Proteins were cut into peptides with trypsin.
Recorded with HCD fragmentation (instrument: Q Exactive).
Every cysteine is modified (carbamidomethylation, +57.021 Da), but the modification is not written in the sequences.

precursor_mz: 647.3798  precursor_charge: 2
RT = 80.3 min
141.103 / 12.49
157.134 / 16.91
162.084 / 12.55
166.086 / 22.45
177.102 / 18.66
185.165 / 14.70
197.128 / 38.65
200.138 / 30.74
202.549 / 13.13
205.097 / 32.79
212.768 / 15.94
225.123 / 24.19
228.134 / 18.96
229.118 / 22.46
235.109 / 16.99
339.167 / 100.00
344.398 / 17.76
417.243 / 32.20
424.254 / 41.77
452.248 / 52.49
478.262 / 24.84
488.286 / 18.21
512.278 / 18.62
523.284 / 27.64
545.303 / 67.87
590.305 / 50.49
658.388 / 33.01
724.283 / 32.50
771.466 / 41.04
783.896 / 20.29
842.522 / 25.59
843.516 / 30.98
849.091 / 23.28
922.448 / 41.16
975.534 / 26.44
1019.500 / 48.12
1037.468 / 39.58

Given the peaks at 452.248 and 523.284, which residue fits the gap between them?
The two peaks differ by 71.036; this matches alanine (A), residue mass 71.037.

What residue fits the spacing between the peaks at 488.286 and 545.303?
The distance between the peaks is 57.017, which fits the residue mass of glycine (G), 57.021.

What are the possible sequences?
1) (-17.03)-QINIAIIGAGGVGK | secure, 99%

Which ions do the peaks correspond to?
197.128	a2
200.138	int(IN-CO)
225.123	b2
228.134	int(IN)
339.167	b3
417.243	y5
424.254	a4
452.248	b4
488.286	y6
523.284	b5
545.303	y7
658.388	y8
771.466	y9
842.522	y10